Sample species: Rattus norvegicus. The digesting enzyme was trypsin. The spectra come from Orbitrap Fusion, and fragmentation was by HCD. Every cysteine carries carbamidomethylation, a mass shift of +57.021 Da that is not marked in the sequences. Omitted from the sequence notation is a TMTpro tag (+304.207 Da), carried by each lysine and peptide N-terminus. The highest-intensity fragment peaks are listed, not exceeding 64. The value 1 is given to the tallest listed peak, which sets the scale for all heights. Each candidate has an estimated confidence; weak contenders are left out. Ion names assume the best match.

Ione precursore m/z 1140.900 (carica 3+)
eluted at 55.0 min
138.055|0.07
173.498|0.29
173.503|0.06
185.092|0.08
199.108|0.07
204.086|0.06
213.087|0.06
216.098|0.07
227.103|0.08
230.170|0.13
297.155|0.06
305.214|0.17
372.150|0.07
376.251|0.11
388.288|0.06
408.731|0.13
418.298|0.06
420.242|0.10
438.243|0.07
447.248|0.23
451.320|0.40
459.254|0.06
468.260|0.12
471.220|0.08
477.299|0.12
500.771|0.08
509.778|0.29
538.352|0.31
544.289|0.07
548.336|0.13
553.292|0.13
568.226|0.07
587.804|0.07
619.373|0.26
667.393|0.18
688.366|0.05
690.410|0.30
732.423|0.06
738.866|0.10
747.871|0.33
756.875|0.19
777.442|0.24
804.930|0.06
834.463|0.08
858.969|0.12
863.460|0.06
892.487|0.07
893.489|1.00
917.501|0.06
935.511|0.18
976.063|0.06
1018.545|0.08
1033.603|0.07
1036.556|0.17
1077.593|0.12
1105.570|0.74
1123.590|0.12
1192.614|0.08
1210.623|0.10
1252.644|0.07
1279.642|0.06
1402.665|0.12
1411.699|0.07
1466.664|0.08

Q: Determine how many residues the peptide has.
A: Residues: 29.

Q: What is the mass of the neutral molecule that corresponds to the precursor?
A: By the relation M = (m/z − 1.00728) × 3, M is 3419.678 Da.

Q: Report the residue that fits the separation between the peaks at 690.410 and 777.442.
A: Here the gap is 87.032, a match for serine (S) with its residue mass of 87.032.

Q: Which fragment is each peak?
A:
- 451.320: y1
- 538.352: y2
- 667.393: y3
- 893.489: y5
- 447.248: y5(2+)
- 1105.570: y7
- 553.292: y7(2+)
- 1252.644: y8
- 376.251: b1
- 477.299: b2
- 548.336: b3
- 619.373: b4
- 690.410: b5
- 777.442: b6
- 834.463: b7
- 935.511: b8
- 1036.556: b9
- 1123.590: b10
- 1210.623: b11
- 1411.699: b13
- 438.243: y5-H2O(2+)
- 917.501: b8-H2O
- 1018.545: b9-H2O
- 1192.614: b11-H2O
- 1279.642: b12-H2O
- 185.092: int(PD-CO)
- 199.108: int(PE-CO)
- 213.087: int(PD)
- 216.098: int(NT)
- 227.103: int(PE)
- 372.150: int(AGQD)
- 568.226: int(PDPEE)
- 305.214: tag ion

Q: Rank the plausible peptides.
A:
  ATAAASGTTSSSNTVVAGQDSFPDPEESK - confident, 99%